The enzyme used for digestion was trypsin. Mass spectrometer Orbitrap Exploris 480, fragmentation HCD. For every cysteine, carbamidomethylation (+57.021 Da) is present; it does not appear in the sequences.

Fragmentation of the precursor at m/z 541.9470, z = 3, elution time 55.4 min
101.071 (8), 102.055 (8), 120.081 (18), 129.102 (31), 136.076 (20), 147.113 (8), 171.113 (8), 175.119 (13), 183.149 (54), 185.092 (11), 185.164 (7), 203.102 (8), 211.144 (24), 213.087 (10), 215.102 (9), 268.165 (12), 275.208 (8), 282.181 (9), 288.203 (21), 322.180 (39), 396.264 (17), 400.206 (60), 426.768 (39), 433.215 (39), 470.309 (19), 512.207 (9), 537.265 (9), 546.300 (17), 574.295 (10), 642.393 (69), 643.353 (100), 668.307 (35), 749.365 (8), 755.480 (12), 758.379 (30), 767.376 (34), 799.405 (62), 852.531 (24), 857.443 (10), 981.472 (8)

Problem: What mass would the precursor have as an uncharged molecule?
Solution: The expression (m/z − 1.00728) × 3 evaluates to 1622.819 Da.

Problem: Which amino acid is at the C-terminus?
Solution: R (arginine).

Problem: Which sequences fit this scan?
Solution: SGKYTMVVDPINSGR
Posterior probability: 0.90

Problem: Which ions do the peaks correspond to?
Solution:
y1 +R 175.119
y4 +NSG 433.215
y5 +I 546.300
y6 +P 643.353
y6++ 322.180
y7 +D 758.379
y8 +V 857.443
b5 537.265
b6 +M 668.307
b7 +V 767.376
b9 +VD 981.472
b7-H2O 749.365
Y immonium 136.076
Looks chimeric with: ETPITAPVVR (2+), giving y4 470.309, y6 642.393, y7 755.480, y8 852.531